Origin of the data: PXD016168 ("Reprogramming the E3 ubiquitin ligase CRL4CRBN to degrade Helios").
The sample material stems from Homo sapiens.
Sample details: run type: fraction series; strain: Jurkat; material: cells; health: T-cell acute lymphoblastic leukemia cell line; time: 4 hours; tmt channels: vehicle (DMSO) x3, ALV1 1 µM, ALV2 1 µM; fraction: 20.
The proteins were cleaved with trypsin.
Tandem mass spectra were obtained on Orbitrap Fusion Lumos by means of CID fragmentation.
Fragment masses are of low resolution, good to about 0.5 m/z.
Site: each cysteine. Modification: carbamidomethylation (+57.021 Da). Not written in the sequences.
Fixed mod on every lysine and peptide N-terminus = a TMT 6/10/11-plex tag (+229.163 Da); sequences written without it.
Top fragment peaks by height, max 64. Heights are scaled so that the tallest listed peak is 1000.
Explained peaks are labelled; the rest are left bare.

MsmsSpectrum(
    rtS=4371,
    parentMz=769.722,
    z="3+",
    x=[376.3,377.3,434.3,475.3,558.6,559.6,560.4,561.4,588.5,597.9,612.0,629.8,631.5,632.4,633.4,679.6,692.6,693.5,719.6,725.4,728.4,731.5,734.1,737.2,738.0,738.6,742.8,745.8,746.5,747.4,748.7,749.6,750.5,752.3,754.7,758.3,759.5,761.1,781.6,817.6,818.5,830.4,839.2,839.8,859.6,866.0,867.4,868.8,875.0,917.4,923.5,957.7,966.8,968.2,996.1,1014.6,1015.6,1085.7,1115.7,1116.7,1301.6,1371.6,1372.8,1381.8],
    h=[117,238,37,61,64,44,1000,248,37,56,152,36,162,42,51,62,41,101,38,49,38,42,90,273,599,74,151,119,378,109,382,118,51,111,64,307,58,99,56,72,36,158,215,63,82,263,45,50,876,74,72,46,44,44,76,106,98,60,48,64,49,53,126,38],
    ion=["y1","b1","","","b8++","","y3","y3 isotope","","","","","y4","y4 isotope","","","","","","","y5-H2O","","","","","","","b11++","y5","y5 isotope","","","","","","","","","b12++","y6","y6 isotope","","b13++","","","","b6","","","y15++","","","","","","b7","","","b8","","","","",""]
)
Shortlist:
1) M(+15.99)PPPQAFTCNTADAPSK | 0.99
Species: Homo sapiens; Neutral mass: 2306.144 Da; Residues whose order the peaks leave open: P3-A6, C9-T11, P15-S16